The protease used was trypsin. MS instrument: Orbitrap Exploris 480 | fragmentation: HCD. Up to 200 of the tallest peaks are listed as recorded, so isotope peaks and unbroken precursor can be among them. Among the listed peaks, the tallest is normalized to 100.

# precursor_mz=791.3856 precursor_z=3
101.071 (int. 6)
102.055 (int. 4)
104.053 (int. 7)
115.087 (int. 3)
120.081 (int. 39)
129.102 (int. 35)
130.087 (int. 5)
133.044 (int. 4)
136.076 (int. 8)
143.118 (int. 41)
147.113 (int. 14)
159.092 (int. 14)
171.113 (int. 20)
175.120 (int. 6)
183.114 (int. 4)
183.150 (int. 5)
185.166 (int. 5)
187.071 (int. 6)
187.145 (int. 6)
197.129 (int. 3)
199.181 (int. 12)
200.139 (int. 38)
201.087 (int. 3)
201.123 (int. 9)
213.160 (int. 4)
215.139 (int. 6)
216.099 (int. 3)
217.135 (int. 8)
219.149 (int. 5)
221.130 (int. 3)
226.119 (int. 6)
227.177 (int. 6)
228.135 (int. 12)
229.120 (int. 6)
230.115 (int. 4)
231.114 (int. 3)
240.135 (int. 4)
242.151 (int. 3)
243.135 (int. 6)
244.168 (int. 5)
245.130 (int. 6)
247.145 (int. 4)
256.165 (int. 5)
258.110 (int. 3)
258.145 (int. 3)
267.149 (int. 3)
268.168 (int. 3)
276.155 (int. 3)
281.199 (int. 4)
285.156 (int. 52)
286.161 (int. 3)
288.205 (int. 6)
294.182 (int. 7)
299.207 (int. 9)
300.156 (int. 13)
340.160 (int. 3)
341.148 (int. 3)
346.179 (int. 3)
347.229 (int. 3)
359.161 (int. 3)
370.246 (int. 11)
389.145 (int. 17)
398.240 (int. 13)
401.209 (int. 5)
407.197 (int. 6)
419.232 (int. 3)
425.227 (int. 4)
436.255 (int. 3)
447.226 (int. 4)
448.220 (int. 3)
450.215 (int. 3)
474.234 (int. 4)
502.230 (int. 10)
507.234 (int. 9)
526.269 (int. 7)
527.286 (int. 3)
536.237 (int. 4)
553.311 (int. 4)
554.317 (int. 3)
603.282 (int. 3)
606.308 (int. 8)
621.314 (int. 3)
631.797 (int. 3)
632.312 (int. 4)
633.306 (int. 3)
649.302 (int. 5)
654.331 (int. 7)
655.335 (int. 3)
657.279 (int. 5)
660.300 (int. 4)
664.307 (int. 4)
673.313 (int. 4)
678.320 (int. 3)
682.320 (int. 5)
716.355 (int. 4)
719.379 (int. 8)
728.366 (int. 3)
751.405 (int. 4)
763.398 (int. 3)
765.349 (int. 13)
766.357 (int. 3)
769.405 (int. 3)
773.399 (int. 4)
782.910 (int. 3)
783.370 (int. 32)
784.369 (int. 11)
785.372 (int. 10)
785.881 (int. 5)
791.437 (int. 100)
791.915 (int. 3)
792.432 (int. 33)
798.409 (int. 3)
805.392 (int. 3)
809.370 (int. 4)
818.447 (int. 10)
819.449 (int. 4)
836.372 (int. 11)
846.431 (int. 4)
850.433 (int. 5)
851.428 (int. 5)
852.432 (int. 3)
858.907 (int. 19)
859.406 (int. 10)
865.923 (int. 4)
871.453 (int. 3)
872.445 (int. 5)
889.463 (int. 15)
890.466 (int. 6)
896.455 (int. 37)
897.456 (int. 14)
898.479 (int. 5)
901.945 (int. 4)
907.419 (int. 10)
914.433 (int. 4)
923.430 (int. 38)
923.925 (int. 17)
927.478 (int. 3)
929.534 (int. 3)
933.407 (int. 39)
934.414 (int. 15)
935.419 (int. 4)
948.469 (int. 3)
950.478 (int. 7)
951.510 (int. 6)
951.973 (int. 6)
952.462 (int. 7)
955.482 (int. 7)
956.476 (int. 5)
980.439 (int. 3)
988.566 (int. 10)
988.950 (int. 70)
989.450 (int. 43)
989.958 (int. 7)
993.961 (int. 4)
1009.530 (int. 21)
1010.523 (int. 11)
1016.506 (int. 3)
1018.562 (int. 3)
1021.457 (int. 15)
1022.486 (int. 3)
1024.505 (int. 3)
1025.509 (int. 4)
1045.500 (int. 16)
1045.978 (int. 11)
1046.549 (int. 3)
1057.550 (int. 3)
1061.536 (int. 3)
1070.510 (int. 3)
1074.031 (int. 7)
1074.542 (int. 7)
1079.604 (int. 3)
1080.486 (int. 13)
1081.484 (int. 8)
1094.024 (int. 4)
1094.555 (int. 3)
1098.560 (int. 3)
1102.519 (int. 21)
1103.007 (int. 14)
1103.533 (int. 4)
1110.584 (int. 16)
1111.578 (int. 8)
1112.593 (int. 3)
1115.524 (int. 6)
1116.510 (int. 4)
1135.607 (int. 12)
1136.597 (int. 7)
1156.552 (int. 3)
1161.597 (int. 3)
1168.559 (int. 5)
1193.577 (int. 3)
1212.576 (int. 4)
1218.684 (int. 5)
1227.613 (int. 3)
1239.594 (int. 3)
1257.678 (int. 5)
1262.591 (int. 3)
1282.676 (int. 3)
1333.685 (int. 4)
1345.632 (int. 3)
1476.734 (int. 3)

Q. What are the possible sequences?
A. AKVPQNMADC(cam)FTLIEQTMFK
Probability: 0.99

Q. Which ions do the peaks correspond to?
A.
* 147.113 = y1
* 294.182 = y2
* 425.227 = y3
* 526.269 = y4
* 654.331 = y5
* 783.370 = y6
* 896.455 = y7
* 1009.530 = y8
* 1110.584 = y9
* 1257.678 = y10
* 988.950 = y16^2
* 200.139 = b2
* 299.207 = b3
* 769.405 = b7
* 955.482 = b9
* 631.797 = b11^2
* 682.320 = b12^2
* 129.102 = y1-H2O
* 130.087 = y1-NH3
* 765.349 = y6-H2O
* 858.907 = y14-H2O^2
* 980.439 = y16-NH3^2
* 183.114 = b2-NH3
* 281.199 = b3-H2O
* 751.405 = b7-H2O
* 673.313 = b12-H2O^2
* 927.478 = a9
* 340.160 = internal-PQN
* 101.071 = Q immonium
* 102.055 = E immonium
* 104.053 = M immonium
* 120.081 = F immonium
* 133.044 = C(cam) immonium
* 655.335 = y5 isotope
* 766.357 = y6-H2O isotope
* 784.369 = y6 isotope
* 785.372 = y6 2nd isotope
* 859.406 = y14-H2O^2 isotope
* 897.456 = y7 isotope
* 989.450 = y16^2 isotope
* 989.958 = y16^2 2nd isotope
* 1111.578 = y9 isotope

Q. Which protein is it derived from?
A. Glutathione S-transferase (gstB, Q1MJT0, Rhizobium johnstonii), residues 129 to 148; it is shared, with other genes numbering 1.

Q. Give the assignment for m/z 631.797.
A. m/z 631.797 represents b11^2, namely the first 11 residues (AKVPQNMADCF), charge 2+.

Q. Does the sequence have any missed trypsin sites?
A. Uncut after K2; total 1.